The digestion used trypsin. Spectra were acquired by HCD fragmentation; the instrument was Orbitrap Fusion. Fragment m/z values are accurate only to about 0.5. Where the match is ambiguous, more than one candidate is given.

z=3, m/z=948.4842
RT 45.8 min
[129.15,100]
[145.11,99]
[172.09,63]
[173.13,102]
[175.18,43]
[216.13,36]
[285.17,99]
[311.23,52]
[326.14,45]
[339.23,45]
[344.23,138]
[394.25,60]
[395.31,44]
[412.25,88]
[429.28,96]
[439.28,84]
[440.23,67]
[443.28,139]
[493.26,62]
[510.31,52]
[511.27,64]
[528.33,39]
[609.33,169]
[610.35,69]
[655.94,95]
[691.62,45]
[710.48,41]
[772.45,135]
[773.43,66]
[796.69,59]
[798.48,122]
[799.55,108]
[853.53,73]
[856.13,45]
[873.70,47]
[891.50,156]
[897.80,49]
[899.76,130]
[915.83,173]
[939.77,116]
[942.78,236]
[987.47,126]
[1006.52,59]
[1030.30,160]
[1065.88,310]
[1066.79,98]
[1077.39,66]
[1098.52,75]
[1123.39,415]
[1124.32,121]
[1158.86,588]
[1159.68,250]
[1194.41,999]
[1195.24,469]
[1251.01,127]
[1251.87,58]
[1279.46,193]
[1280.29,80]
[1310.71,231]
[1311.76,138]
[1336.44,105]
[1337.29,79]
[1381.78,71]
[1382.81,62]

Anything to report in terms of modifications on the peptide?
No, none to report.

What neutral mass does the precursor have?
The value is 2842.431 Da, the product of (m/z − 1.00728) and 3.

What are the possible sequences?
TANGLAADANFSNSKAPILSKYPYSSR (very strong, 99%)

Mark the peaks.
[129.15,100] [unassigned]
[145.11,99] [a2]
[172.09,63] [unassigned]
[173.13,102] [b2]
[175.18,43] [y1]
[216.13,36] [unassigned]
[285.17,99] [unassigned]
[311.23,52] [unassigned]
[326.14,45] [b4-H2O]
[339.23,45] [unassigned]
[344.23,138] [b4]
[394.25,60] [unassigned]
[395.31,44] [unassigned]
[412.25,88] [unassigned]
[429.28,96] [a5]
[439.28,84] [b5-H2O]
[440.23,67] [unassigned]
[443.28,139] [unassigned]
[493.26,62] [unassigned]
[510.31,52] [b6-H2O]
[511.27,64] [b6-NH3]
[528.33,39] [b6]
[609.33,169] [y5]
[610.35,69] [y5 isotope]
[655.94,95] [y11 2+]
[691.62,45] [unassigned]
[710.48,41] [unassigned]
[772.45,135] [y6]
[773.43,66] [y6 isotope]
[796.69,59] [unassigned]
[798.48,122] [unassigned]
[799.55,108] [unassigned]
[853.53,73] [unassigned]
[856.13,45] [y15 2+]
[873.70,47] [unassigned]
[891.50,156] [unassigned]
[897.80,49] [unassigned]
[899.76,130] [y16 2+]
[915.83,173] [unassigned]
[939.77,116] [unassigned]
[942.78,236] [parent-H2O 3+]
[987.47,126] [y8]
[1006.52,59] [unassigned]
[1030.30,160] [y18 2+]
[1065.88,310] [y19 2+]
[1066.79,98] [unassigned]
[1077.39,66] [unassigned]
[1098.52,75] [unassigned]
[1123.39,415] [y20 2+]
[1124.32,121] [unassigned]
[1158.86,588] [y21 2+]
[1159.68,250] [unassigned]
[1194.41,999] [y22 2+]
[1195.24,469] [unassigned]
[1251.01,127] [y23 2+]
[1251.87,58] [unassigned]
[1279.46,193] [y24 2+]
[1280.29,80] [unassigned]
[1310.71,231] [y11]
[1311.76,138] [y11 isotope]
[1336.44,105] [y25 2+]
[1337.29,79] [unassigned]
[1381.78,71] [y12]
[1382.81,62] [y12 isotope]